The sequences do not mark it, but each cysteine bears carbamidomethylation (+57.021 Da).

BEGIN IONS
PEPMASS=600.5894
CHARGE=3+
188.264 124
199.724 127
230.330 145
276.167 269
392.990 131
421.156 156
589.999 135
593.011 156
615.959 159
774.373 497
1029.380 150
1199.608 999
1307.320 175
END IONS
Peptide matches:
1. SGHM(ox)GHAM(ox)ANPTANDTR: low, 60%
Explained peaks:
276.167: y2
774.373: y7
421.156: b8^2

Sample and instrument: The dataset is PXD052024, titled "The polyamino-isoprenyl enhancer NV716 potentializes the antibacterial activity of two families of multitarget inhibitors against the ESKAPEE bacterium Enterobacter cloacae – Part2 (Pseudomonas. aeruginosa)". This one is from Pseudomonas aeruginosa BWHPSA046. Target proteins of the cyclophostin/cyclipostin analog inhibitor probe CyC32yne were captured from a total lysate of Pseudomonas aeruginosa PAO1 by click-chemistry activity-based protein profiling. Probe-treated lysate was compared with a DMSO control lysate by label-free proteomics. The sample: strain: PAO1; material: total cell lysate; extract: streptavidin enrichment of desthiobiotin-clicked proteins. Enzymatic digestion was performed using trypsin. Instrument = Q Exactive Plus. Where isotope peaks gave a fragment's charge, it was converted to its singly charged m/z.